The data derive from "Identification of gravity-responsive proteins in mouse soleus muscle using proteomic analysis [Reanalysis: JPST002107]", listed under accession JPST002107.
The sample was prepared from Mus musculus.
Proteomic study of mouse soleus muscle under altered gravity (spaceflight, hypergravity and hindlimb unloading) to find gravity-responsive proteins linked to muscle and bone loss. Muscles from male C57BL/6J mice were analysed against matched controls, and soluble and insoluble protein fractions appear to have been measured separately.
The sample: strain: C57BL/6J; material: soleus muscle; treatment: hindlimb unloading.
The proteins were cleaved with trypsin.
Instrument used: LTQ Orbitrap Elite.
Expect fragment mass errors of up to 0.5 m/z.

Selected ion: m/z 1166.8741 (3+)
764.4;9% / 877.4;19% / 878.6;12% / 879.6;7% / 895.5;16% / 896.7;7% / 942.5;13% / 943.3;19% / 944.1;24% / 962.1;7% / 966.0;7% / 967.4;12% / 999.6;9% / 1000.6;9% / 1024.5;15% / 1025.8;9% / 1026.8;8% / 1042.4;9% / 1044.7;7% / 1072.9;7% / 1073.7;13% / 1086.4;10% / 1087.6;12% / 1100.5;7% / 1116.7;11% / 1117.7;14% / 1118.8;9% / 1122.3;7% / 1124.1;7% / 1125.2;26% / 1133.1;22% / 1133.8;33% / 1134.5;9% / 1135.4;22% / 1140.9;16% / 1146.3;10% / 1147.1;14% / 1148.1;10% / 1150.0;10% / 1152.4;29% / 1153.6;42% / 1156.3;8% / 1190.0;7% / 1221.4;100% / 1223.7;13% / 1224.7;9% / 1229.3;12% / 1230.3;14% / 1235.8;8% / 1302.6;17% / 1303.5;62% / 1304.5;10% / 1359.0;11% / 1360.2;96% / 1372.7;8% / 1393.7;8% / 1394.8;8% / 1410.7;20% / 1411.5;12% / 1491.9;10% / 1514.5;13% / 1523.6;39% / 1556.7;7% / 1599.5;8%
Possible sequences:
#1 FRC[Trioxidation]PETLFQPSFIGM[Oxidation]ESAGIHETTYNSIMK	35%
Measured neutral mass: 3497.600 Da
Fragment ions:
764.4;9% none / 877.4;19% b7-H2O / 878.6;12% none / 879.6;7% none / 895.5;16% b7 / 896.7;7% none / 942.5;13% none / 943.3;19% y17^2 / 944.1;24% none / 962.1;7% none / 966.0;7% none / 967.4;12% none / 999.6;9% y18^2 / 1000.6;9% none / 1024.5;15% b8-H2O / 1025.8;9% none / 1026.8;8% none / 1042.4;9% b8 / 1044.7;7% b18-H2O^2 / 1072.9;7% none / 1073.7;13% none / 1086.4;10% y9 / 1087.6;12% none / 1100.5;7% none / 1116.7;11% y20^2 / 1117.7;14% none / 1118.8;9% none / 1122.3;7% none / 1124.1;7% none / 1125.2;26% none / 1133.1;22% none / 1133.8;33% none / 1134.5;9% none / 1135.4;22% none / 1140.9;16% none / 1146.3;10% none / 1147.1;14% none / 1148.1;10% none / 1150.0;10% none / 1152.4;29% none / 1153.6;42% b9-NH3 / 1156.3;8% none / 1190.0;7% none / 1221.4;100% none / 1223.7;13% y10 / 1224.7;9% y10 13C / 1229.3;12% y22^2 / 1230.3;14% none / 1235.8;8% none / 1302.6;17% y23^2 / 1303.5;62% none / 1304.5;10% none / 1359.0;11% none / 1360.2;96% none / 1372.7;8% b24^2 / 1393.7;8% y12 / 1394.8;8% y12 13C / 1410.7;20% none / 1411.5;12% none / 1491.9;10% none / 1514.5;13% none / 1523.6;39% none / 1556.7;7% none / 1599.5;8% none